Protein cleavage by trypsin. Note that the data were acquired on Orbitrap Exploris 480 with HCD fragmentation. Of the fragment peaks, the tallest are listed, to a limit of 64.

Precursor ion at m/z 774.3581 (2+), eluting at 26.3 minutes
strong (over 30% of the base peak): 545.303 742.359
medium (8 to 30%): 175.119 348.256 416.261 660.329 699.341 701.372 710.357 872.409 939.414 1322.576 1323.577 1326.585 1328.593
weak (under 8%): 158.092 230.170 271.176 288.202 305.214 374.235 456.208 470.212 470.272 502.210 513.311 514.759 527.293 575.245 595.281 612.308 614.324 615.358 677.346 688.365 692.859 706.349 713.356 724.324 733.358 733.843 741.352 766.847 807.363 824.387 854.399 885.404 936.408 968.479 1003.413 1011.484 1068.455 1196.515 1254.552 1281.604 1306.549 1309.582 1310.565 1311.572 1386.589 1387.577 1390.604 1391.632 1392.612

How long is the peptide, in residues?
Residue count: 9.

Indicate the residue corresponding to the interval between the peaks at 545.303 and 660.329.
The interval measures 115.026 and matches aspartate (D), residue mass 115.027.

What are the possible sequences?
* (+304.21)-C(+47.98)REM(+15.99)DEQIR: 90%

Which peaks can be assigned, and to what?
742.359 [precursor-CH4SO^2], 545.303 [y4], 175.119 [y1], 939.414 [b5-CH4SO], 416.261 [y3], 872.409 [y7-CH4SO], 660.329 [y5], 595.281 [b2-NH3], 713.356 [a3], 305.214 [whole tag], 741.352 [b3], 288.202 [y2], 1003.413 [b5], 612.308 [b2], 1068.455 [b6-CH4SO], 1196.515 [b7-CH4SO], 158.092 [y1-NH3], 936.408 [y7], 527.293 [y4-H2O], 807.363 [y6], 456.208 [b1], 824.387 [b4-CH4SO], 724.324 [b3-NH3], 271.176 [y2-NH3], 502.210 [b5^2]